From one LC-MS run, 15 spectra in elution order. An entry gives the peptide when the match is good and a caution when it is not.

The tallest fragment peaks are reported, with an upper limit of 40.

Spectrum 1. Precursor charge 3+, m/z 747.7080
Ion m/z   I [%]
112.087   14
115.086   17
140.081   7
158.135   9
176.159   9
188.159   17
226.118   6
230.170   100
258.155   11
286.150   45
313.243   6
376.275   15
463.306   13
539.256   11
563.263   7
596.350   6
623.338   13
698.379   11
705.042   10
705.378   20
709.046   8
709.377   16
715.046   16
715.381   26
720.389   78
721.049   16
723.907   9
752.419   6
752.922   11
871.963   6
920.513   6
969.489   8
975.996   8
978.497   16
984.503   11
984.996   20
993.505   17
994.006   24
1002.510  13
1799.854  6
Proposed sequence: (ac)-SRPSS(ph)TGPSANK(tmt)PC(cam)SK(tmt), 40%; alternatively (ac)-SRPS(ph)STGPSANK(tmt)PC(cam)SK(tmt), 35%; alternatively (ac)-SRPSST(ph)GPSANK(tmt)PC(cam)SK(tmt), 20%
These differ only in where the modification sits.
Measured neutral mass: 2240.102 Da
Annotated peaks (first sequence): 376.275 -> y1, 463.306 -> y2, 623.338 -> y3, 720.389 -> y4, 596.350 -> y6++, 723.907 -> y9++, 752.419 -> y10++, 286.150 -> b2, 539.256 -> b5-H3PO4, 258.155 -> a2, 715.046 -> precursor-H3PO4+++, 112.087 -> imm. R-NH3, 230.170 -> intact tag, 715.381 -> precursor-H3PO4+++ iso1

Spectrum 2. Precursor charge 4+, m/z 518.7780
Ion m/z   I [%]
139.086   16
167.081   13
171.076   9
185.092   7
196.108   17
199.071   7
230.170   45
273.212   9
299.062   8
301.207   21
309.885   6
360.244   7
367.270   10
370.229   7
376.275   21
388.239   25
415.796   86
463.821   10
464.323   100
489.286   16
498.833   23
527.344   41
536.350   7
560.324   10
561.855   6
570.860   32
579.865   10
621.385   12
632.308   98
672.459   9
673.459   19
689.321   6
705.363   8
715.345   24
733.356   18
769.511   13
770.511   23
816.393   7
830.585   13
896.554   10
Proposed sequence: (tmt)-ASEDTTSGS(ph)PPK(tmt)K(tmt), 95%
Matched intensity: 76%
Bonds covered: 8 of 12
Measured neutral mass: 2071.083 Da
Residues the ladder does not order: E3-D4, T6-S9
Annotated peaks: 376.275 -> y1, 367.270 -> y2++, 830.585 -> y3, 415.796 -> y3++, 464.323 -> y4++, 309.885 -> y4+++, 301.207 -> b1, 388.239 -> b2, 632.308 -> b4, 733.356 -> b5, 498.833 -> y5-H3PO4++, 527.344 -> y6-H3PO4++, 570.860 -> y7-H3PO4++, 621.385 -> y8-H3PO4++, 370.229 -> b2-H2O, 715.345 -> b5-H2O, 816.393 -> b6-H2O, 273.212 -> a1, 360.244 -> a2, 489.286 -> a3, 705.363 -> a5, 230.170 -> intact tag

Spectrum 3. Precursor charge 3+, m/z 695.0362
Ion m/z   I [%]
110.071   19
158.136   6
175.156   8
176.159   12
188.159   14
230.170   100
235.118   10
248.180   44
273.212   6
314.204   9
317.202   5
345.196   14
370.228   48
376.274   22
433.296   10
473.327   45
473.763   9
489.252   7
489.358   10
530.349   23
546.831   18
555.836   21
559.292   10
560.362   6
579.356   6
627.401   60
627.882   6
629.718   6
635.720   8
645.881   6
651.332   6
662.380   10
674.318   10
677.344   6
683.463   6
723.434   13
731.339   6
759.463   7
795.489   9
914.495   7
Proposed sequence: (tmt)-GT(ph)PGK(tmt)GAT(ph)PAPPGK(tmt), 90%
Matched intensity: 46%
Bonds covered: 5 of 13
Measured neutral mass: 2082.087 Da
Residues the ladder does not order: G1-T8, P9-A10
Annotated peaks: 376.274 -> y1, 433.296 -> y2, 530.349 -> y3, 627.401 -> y4, 314.204 -> y4++, 795.489 -> y6, 759.463 -> y12-H3PO4++, 370.228 -> b2-H3PO4, 662.380 -> precursor-H3PO4+++, 230.170 -> intact tag

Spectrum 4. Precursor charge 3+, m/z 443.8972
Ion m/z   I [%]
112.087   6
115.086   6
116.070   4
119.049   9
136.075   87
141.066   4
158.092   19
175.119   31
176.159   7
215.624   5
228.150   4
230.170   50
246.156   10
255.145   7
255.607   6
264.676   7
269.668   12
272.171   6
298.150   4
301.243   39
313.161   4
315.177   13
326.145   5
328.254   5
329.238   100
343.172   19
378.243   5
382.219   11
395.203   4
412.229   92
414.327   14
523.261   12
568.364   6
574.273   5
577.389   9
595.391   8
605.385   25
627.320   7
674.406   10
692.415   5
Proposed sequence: (tmt)-VIYSQPS(ph)AR, 99%
Matched intensity: 77%
Bonds covered: 6 of 8
Measured neutral mass: 1328.670 Da
Residues the ladder does not order: I2-Y3, P6-S7
Annotated peaks: 175.119 -> y1, 246.156 -> y2, 255.607 -> y4++, 329.238 -> b1, 605.385 -> b3, 692.415 -> b4, 158.092 -> y1-NH3, 315.177 -> y3-H3PO4, 412.229 -> y4-H3PO4, 627.320 -> y6-H3PO4, 674.406 -> b4-H2O, 301.243 -> a1, 414.327 -> a2, 577.389 -> a3, 112.087 -> imm. R-NH3, 136.075 -> imm. Y, 230.170 -> intact tag

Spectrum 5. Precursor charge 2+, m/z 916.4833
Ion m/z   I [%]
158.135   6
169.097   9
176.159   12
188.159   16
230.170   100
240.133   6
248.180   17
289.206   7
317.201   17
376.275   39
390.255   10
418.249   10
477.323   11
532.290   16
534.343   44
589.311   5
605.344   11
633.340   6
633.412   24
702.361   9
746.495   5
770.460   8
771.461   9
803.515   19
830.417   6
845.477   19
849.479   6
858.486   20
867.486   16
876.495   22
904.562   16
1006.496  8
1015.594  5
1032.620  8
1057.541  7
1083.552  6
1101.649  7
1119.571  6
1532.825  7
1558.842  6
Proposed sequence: (tmt)-STNTS(ph)QTGLVGTK(tmt), 99%
Matched intensity: 67%
Bonds covered: 12 of 12
Measured neutral mass: 1830.952 Da
Residues the ladder does not order: none
Annotated peaks: 376.275 -> y1, 477.323 -> y2, 534.343 -> y3, 633.412 -> y4, 746.495 -> y5, 803.515 -> y6, 904.562 -> y7, 1032.620 -> y8, 317.201 -> b1, 418.249 -> b2, 532.290 -> b3, 633.340 -> b4, 1015.594 -> y8-NH3, 1101.649 -> y9-H3PO4, 702.361 -> b5-H3PO4, 830.417 -> b6-H3PO4, 289.206 -> a1, 390.255 -> a2, 605.344 -> a4, 867.486 -> precursor-H3PO4++, 230.170 -> intact tag

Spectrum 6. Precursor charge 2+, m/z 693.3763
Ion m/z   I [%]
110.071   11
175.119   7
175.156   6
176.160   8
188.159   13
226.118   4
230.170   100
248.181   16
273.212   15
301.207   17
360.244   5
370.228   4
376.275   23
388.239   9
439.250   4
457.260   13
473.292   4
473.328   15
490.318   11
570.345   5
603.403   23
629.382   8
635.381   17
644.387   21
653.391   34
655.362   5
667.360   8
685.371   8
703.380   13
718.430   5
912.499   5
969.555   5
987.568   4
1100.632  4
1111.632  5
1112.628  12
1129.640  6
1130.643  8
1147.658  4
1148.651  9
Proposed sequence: (tmt)-ASS(ph)LDLNK(tmt), 95%
Matched intensity: 55%
Bonds covered: 6 of 7
Measured neutral mass: 1384.738 Da
Residues the ladder does not order: S3-L4
Annotated peaks: 376.275 -> y1, 490.318 -> y2, 603.403 -> y3, 718.430 -> y4, 301.207 -> b1, 388.239 -> b2, 473.292 -> y2-NH3, 987.568 -> y7-H3PO4, 370.228 -> b2-H2O, 457.260 -> b3-H3PO4, 570.345 -> b4-H3PO4, 685.371 -> b5-H3PO4, 912.499 -> b7-H3PO4, 273.212 -> a1, 360.244 -> a2, 644.387 -> precursor-H3PO4++, 230.170 -> intact tag

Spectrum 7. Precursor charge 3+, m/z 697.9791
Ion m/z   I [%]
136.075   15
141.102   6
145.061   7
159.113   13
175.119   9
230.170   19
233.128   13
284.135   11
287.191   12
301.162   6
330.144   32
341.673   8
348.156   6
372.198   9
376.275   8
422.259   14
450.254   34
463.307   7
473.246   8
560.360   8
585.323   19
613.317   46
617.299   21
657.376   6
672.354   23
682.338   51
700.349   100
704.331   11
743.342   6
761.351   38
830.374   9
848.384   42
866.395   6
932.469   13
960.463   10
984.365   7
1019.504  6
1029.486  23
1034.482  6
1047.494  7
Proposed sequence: (tmt)-GYYSPYSVSGSGSTAGS(ph)R, 70%; alternatively (tmt)-GYYSPYSVSGSGS(ph)TAGSR, 20%; alternatively (tmt)-GYYSPYSVSGS(ph)GSTAGSR, 10%
These differ only in where the modification sits.
Measured neutral mass: 2090.915 Da
Annotated peaks (first sequence): 175.119 -> y1, 287.191 -> b1, 450.254 -> b2, 613.317 -> b3, 700.349 -> b4, 960.463 -> b6, 1047.494 -> b7, 301.162 -> y3-H3PO4, 372.198 -> y4-H3PO4, 473.246 -> y5-H3PO4, 617.299 -> y7-H3PO4, 704.331 -> y8-H3PO4, 761.351 -> y9-H3PO4, 848.384 -> y10-H3PO4, 1034.482 -> y12-H3PO4, 682.338 -> b4-H2O, 1029.486 -> b7-H2O, 422.259 -> a2, 585.323 -> a3, 672.354 -> a4, 932.469 -> a6, 1019.504 -> a7, 145.061 -> internal-SG, 330.144 -> internal-YSP-H2O, 348.156 -> internal-YSP, 136.075 -> imm. Y, 230.170 -> intact tag

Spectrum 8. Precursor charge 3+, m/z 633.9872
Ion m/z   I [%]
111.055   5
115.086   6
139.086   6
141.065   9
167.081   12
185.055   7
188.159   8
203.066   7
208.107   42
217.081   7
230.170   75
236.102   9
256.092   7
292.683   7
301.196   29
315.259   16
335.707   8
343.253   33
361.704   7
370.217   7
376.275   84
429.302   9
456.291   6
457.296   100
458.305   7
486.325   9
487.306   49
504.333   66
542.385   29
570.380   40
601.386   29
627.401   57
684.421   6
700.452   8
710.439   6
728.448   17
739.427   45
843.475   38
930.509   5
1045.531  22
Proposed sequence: (tmt)-LNLGTDSDSS(ph)PQK(tmt), 90%; alternatively (tmt)-LNLGTDSDS(ph)SPQK(tmt), 10%
These differ only in where the modification sits.
Matched intensity: 81%
Bonds covered: 11 of 12
Measured neutral mass: 1898.940 Da
Residues the ladder does not order: S9-S10
Annotated peaks (first sequence): 376.275 -> y1, 504.333 -> y2, 601.386 -> y3, 301.196 -> y3++, 343.253 -> b1, 457.296 -> b2, 570.380 -> b3, 627.401 -> b4, 728.448 -> b5, 843.475 -> b6, 930.509 -> b7, 1045.531 -> b8, 486.325 -> y2-H2O, 487.306 -> y2-NH3, 292.683 -> y3-NH3++, 335.707 -> y4-H3PO4++, 710.439 -> b5-H2O, 315.259 -> a1, 429.302 -> a2, 542.385 -> a3, 700.452 -> a5, 185.055 -> internal-DS-H2O, 203.066 -> internal-DS, 217.081 -> internal-TD, 230.170 -> intact tag

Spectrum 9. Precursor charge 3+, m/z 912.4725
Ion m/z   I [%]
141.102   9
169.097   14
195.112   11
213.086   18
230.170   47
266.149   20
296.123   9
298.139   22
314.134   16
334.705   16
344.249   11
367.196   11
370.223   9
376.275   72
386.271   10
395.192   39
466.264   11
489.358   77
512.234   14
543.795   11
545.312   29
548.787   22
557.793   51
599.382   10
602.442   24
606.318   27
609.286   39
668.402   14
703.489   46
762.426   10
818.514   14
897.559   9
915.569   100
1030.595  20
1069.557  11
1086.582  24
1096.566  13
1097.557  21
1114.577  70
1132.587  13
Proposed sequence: (tmt)-RVNS(ph)ASSSNPPAEVDPDTILK(tmt), 95%
Matched intensity: 83%
Bonds covered: 10 of 20
Measured neutral mass: 2734.396 Da
Residues the ladder does not order: V2-N3, S4-N9, P10-V14
Annotated peaks: 376.275 -> y1, 489.358 -> y2, 602.442 -> y3, 703.489 -> y4, 818.514 -> y5, 915.569 -> y6, 1030.595 -> y7, 762.426 -> y12++, 386.271 -> b1, 599.382 -> b3, 897.559 -> y6-H2O, 668.402 -> b4-H3PO4, 334.705 -> b4-H3PO4++, 370.223 -> b5-H3PO4++, 1114.577 -> b9-H3PO4, 557.793 -> b9-H3PO4++, 606.318 -> b10-H3PO4++, 141.102 -> internal-PA-CO, 169.097 -> internal-PA, 195.112 -> internal-PP, 213.086 -> internal-DP, 266.149 -> internal-PPA, 296.123 -> internal-PDT-H2O, 298.139 -> internal-PAE, 314.134 -> internal-PDT, 395.192 -> internal-PPAE, 512.234 -> internal-PAEVD, 609.286 -> internal-PPAEVD, 230.170 -> intact tag

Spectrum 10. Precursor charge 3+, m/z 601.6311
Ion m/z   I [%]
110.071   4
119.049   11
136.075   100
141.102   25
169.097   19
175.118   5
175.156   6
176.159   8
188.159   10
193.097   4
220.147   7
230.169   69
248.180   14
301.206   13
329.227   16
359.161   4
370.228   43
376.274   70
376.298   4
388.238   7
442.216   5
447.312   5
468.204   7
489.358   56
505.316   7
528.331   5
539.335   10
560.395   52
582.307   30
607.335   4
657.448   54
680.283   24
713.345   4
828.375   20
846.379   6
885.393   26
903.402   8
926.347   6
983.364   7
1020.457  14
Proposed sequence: (tmt)-AS(ph)PDMDGYPALK(tmt), 99%
Matched intensity: 81%
Bonds covered: 9 of 11
Measured neutral mass: 1801.871 Da
Residues the ladder does not order: P3-D4, M5-D6
Annotated peaks: 376.274 -> y1, 489.358 -> y2, 560.395 -> y3, 657.448 -> y4, 329.227 -> y4++, 301.206 -> b1, 468.204 -> b2, 680.283 -> b4, 926.347 -> b6, 983.364 -> b7, 370.228 -> b2-H3PO4, 582.307 -> b4-H3PO4, 713.345 -> b5-H3PO4, 828.375 -> b6-H3PO4, 885.393 -> b7-H3PO4, 141.102 -> internal-PA-CO, 169.097 -> internal-PA, 136.075 -> imm. Y, 230.169 -> intact tag

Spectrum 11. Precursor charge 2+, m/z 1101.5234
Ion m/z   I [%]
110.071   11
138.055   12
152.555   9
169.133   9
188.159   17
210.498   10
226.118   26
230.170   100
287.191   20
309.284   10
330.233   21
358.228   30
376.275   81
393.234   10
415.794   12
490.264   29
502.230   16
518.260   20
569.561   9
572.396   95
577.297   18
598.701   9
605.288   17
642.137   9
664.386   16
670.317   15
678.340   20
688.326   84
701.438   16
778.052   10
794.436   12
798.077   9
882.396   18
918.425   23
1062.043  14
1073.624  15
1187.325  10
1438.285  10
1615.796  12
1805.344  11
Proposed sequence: (tmt)-GAC(cam)ST(ph)PDMPQFEPVK(tmt), 98%
Matched intensity: 66%
Bonds covered: 8 of 14
Measured neutral mass: 2201.032 Da
Residues the ladder does not order: T5-M8, P9-F11, P13-V14
Annotated peaks: 376.275 -> y1, 572.396 -> y3, 701.438 -> y4, 1073.624 -> y7, 287.191 -> b1, 358.228 -> b2, 518.260 -> b3, 605.288 -> b4, 688.326 -> b5-H3PO4, 330.233 -> a2, 490.264 -> a3, 577.297 -> a4, 226.118 -> internal-PQ, 502.230 -> internal-PQFE, 230.170 -> intact tag

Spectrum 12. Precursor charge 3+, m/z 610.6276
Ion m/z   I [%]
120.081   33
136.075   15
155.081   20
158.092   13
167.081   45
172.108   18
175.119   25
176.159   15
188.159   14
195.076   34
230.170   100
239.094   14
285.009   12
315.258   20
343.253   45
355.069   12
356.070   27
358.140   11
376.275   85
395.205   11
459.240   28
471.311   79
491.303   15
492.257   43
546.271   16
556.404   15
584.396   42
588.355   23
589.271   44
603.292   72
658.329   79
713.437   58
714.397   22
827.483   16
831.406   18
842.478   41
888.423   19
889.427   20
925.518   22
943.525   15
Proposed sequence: (tmt)-LQLEETMPS(ph)PYGR, 99%
Matched intensity: 50%
Bonds covered: 9 of 12
Measured neutral mass: 1828.861 Da
Residues the ladder does not order: M7-S9, Y11-G12
Annotated peaks: 175.119 -> y1, 395.205 -> y3, 492.257 -> y4, 343.253 -> b1, 471.311 -> b2, 584.396 -> b3, 713.437 -> b4, 842.478 -> b5, 943.525 -> b6, 158.092 -> y1-NH3, 658.329 -> y6-H3PO4, 925.518 -> b6-H2O, 315.258 -> a1, 556.404 -> a3, 136.075 -> imm. Y, 230.170 -> intact tag

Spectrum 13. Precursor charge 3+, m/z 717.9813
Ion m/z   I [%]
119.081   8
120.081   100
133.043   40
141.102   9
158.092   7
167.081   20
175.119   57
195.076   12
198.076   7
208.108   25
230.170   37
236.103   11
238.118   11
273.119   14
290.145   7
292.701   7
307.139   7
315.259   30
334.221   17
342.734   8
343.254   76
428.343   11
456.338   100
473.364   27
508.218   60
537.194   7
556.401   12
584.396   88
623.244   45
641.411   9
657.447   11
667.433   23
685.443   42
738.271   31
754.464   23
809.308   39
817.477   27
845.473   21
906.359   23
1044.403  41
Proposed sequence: (tmt)-LLQTC(cam)FSS(ph)PADDSMDR, 75%; alternatively (tmt)-LLQTC(cam)FS(ph)SPADDSMDR, 25%
These differ only in where the modification sits.
Measured neutral mass: 2150.922 Da
Annotated peaks (first sequence): 175.119 -> y1, 290.145 -> y2, 508.218 -> y4, 623.244 -> y5, 738.271 -> y6, 809.308 -> y7, 906.359 -> y8, 343.254 -> b1, 456.338 -> b2, 584.396 -> b3, 685.443 -> b4, 845.473 -> b5, 158.092 -> y1-NH3, 273.119 -> y2-NH3, 667.433 -> b4-H2O, 315.259 -> a1, 428.343 -> a2, 556.401 -> a3, 657.447 -> a4, 817.477 -> a5, 120.081 -> imm. F, 133.043 -> imm. C(cam), 230.170 -> intact tag

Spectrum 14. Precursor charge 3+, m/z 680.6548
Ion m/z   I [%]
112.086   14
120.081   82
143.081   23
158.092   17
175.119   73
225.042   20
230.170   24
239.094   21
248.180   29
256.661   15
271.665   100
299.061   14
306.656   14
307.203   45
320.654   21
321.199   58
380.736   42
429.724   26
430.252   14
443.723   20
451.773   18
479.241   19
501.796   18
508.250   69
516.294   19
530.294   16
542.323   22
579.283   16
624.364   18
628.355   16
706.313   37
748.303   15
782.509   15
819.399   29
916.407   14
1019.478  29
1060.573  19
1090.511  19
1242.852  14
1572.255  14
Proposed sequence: (tmt)-RSS(ph)VFAAEIM(ox)DAFDR, 85%; alternatively (tmt)-RS(ph)SVFAAEIM(ox)DAFDR, 10%
These differ only in where the modification sits.
Matched intensity: 63%
Bonds covered: 6 of 14
Measured neutral mass: 2038.943 Da
Residues the ladder does not order: R1-S3, V4-F5, A7-E8, I9-D11, A12-D14
Annotated peaks (first sequence): 175.119 -> y1, 508.250 -> y4, 320.654 -> b3++, 443.723 -> b5++, 479.241 -> b6++, 579.283 -> b8++, 158.092 -> y1-NH3, 706.313 -> y6-CH4SO, 819.399 -> y7-CH4SO, 1019.478 -> y9-CH4SO, 1090.511 -> y10-CH4SO, 542.323 -> b3-H3PO4, 271.665 -> b3-H3PO4++, 321.199 -> b4-H3PO4++, 430.252 -> b6-H3PO4++, 530.294 -> b8-H3PO4++, 143.081 -> internal-AA, 112.086 -> imm. R-NH3, 120.081 -> imm. F, 230.170 -> intact tag

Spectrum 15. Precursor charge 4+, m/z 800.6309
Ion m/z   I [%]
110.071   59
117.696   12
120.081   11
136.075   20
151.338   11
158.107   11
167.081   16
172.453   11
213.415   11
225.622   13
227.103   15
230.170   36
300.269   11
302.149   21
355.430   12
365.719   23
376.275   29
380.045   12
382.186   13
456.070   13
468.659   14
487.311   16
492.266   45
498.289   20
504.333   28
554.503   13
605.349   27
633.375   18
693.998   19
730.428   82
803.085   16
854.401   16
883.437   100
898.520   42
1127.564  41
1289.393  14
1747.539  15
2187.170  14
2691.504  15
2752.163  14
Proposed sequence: (tmt)-FDIYDPFHPTDEAYS(ph)PPPAPEQK(tmt), 65%; alternatively (tmt)-FDIYDPFHPT(ph)DEAYSPPPAPEQK(tmt), 10%; alternatively (tmt)-FDIYDPFHPTDEAY(ph)SPPPAPEQK(tmt), 10%
These differ only in where the modification sits.
Measured neutral mass: 3198.494 Da
Annotated peaks (first sequence): 376.275 -> y1, 504.333 -> y2, 633.375 -> y3, 730.428 -> y4, 365.719 -> y4++, 898.520 -> y6, 498.289 -> y7++, 492.266 -> b2, 605.349 -> b3, 883.437 -> b5, 1127.564 -> b7, 487.311 -> y2-NH3, 227.103 -> internal-PE, 382.186 -> internal-PFH, 110.071 -> imm. H, 120.081 -> imm. F, 136.075 -> imm. Y, 230.170 -> intact tag

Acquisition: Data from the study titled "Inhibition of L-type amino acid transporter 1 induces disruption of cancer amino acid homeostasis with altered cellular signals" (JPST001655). In terms of species, the sample is from Homo sapiens. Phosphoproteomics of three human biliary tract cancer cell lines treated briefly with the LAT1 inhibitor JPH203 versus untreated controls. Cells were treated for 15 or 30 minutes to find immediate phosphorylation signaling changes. The sample: material: biliary tract cancer cells; strain: KKU-100; time: 30 min; extract: Fe(III)-IMAC phosphopeptide enrichment. enzyme=trypsin. Spectrometer: Q Exactive.